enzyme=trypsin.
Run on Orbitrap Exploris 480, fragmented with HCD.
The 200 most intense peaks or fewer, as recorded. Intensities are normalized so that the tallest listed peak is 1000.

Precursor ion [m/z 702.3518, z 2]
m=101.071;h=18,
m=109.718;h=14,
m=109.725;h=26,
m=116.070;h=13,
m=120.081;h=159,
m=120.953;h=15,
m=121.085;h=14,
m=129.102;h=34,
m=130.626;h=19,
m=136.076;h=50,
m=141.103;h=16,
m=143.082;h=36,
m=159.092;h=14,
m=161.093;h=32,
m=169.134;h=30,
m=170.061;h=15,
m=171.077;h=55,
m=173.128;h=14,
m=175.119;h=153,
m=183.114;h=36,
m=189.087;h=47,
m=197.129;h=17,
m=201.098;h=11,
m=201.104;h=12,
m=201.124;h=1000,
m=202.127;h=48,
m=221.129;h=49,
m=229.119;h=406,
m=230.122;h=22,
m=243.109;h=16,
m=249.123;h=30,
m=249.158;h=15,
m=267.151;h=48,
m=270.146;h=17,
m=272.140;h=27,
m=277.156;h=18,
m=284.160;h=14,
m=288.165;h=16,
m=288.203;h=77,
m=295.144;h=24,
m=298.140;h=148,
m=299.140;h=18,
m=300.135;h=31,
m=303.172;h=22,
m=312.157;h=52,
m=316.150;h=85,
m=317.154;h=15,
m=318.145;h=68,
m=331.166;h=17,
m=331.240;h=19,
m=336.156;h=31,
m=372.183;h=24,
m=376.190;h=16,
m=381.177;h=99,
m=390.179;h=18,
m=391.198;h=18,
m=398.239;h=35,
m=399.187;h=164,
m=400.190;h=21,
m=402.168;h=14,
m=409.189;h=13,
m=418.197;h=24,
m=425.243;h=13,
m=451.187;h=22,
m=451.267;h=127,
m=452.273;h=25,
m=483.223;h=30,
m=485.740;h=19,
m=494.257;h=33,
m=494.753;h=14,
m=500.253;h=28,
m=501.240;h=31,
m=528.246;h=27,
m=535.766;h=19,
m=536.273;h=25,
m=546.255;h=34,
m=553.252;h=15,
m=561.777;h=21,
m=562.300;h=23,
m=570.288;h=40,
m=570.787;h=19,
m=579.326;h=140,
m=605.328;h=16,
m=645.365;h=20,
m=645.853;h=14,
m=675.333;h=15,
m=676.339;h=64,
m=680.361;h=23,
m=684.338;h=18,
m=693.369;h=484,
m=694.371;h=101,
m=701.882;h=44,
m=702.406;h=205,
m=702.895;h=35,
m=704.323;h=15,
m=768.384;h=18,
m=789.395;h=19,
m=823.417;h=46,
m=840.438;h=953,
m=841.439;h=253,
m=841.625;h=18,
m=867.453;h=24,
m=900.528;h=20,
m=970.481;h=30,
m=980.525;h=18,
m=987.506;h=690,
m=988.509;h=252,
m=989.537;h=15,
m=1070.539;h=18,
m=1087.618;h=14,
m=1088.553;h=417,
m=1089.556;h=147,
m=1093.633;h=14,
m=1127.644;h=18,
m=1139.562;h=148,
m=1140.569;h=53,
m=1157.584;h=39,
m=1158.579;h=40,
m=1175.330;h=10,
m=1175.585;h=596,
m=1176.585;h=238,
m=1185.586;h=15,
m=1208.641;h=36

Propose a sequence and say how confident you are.
1. DLSTFFNQYLR	99%

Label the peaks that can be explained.
175.119 -> y1; 288.203 -> y2; 451.267 -> y3; 579.326 -> y4; 693.369 -> y5; 840.438 -> y6; 987.506 -> y7; 494.257 -> y7^2; 1088.553 -> y8; 1175.585 -> y9; 229.119 -> b2; 316.150 -> b3; 562.300 -> y4-17; 676.339 -> y5-17; 823.417 -> y6-17; 970.481 -> y7-17; 485.740 -> y7-17^2; 1070.539 -> y8-18; 1157.584 -> y9-18; 298.140 -> b3-18; 399.187 -> b4-18; 546.255 -> b5-18; 201.124 -> a2; 161.093 -> internal-ST-28; 171.077 -> internal-ST-18; 189.087 -> internal-ST; 221.129 -> internal-TF-28; 243.109 -> internal-NQ; 249.123 -> internal-TF; 249.158 -> internal-YL-28; 267.151 -> internal-FF-28; 277.156 -> internal-YL; 295.144 -> internal-FF; 318.145 -> internal-STF-18; 336.156 -> internal-STF; 390.179 -> internal-FNQ; 409.189 -> internal-FFN; 483.223 -> internal-STFF; 101.071 -> immonium Q; 120.081 -> immonium F; 136.076 -> immonium Y; 121.085 -> immonium F isotope; 202.127 -> a2 isotope; 230.122 -> b2 isotope; 299.140 -> b3-18 isotope; 317.154 -> b3 isotope; 400.190 -> b4-18 isotope; 452.273 -> y3 isotope; 694.371 -> y5 isotope; 841.439 -> y6 isotope; 988.509 -> y7 isotope; 1089.556 -> y8 isotope; 1158.579 -> y9-18 isotope; 1176.585 -> y9 isotope

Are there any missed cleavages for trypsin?
None were missed.

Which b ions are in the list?
b2 and b3.